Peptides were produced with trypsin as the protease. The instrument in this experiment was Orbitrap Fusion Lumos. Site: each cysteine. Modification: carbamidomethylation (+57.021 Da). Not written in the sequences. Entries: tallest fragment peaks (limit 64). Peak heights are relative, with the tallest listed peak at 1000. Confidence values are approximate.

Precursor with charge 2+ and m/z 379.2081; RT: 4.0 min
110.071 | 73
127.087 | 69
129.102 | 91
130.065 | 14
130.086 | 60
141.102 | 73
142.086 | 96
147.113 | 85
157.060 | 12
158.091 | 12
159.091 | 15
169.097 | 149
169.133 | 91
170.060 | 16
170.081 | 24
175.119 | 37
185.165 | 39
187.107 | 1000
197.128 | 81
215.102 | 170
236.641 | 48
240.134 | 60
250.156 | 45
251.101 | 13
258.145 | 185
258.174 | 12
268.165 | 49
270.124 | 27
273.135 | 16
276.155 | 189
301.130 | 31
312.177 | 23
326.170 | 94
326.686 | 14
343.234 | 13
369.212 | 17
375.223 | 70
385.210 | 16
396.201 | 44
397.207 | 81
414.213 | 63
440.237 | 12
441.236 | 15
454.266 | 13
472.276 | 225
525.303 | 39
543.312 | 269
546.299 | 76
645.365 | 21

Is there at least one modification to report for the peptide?
None to report.

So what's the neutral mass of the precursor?
756.402 Da, from (m/z − 1.00728) × 2.

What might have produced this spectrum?
DVAPVEK (0.98)

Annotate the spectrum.
| m/z | ion |
|---|---|
| 129.10 | y1-H2O |
| 130.09 | y1-NH3 |
| 141.10 | int AP-CO |
| 147.11 | y1 |
| 169.10 | int AP |
| 169.13 | int PV-CO |
| 187.11 | a2 |
| 197.13 | int PV |
| 215.10 | b2 |
| 236.64 | y4 2+ |
| 258.15 | a3 |
| 268.17 | int VAP |
| 276.16 | y2 |
| 326.17 | int PVE |
| 375.22 | y3 |
| 397.21 | int APVE |
| 454.27 | y4-H2O |
| 472.28 | y4 |
| 525.30 | y5-H2O |
| 543.31 | y5 |

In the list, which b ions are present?
b2.

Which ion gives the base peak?
You are looking at a2 at m/z 187.107, which corresponds to the first 2 residues (DV), charge 1+, minus CO.

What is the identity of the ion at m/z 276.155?
The peak at m/z 276.155 is the ion y2, which here means the last 2 residues (EK), charge 1+.

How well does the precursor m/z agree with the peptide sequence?
Compared with the calculated m/z (379.2082), the error amounts to -0.2 ppm.